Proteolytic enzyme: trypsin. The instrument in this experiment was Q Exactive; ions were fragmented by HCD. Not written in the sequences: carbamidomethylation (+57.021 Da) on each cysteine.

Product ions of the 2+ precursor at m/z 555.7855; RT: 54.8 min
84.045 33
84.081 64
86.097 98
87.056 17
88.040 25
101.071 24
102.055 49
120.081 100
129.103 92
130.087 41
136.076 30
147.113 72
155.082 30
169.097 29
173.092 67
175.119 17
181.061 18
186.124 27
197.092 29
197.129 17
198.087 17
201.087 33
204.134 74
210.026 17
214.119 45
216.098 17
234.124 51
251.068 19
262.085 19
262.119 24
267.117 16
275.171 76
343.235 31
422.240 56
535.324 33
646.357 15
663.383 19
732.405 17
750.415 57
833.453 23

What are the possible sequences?
VNM[+15.9949]SQLFAGK [99%]

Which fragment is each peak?
immonium F at 120.081 | immonium L/I at 86.097 | y1-H2O at 129.103 | y3 at 275.171 | y2 at 204.134 | y1 at 147.113 | immonium K-NH3 at 84.081 | y7 at 750.415 | y4 at 422.240 | b2 at 214.119 | y1-NH3 at 130.087 | y5 at 535.324 | immonium Q-NH3 at 84.045 | b2-NH3 at 197.092 | a2 at 186.124 | immonium Q at 101.071 | y8-CH4SO at 833.453 | internal NM[+15.9949] at 262.085 | y6 at 663.383 | internal SQ-H2O at 198.087 | immonium N at 87.056 | y7-H2O at 732.405 | internal SQ at 216.098 | y6-NH3 at 646.357

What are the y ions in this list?
y1, y2, y3, y4, y5, y6 and y7.

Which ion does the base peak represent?
The peak at m/z 120.081 is assigned to immonium F, which represents the immonium ion of phenylalanine.

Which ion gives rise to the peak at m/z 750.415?
The signal at m/z 750.415 is annotated y7: the last 7 residues (SQLFAGK), charge 1+.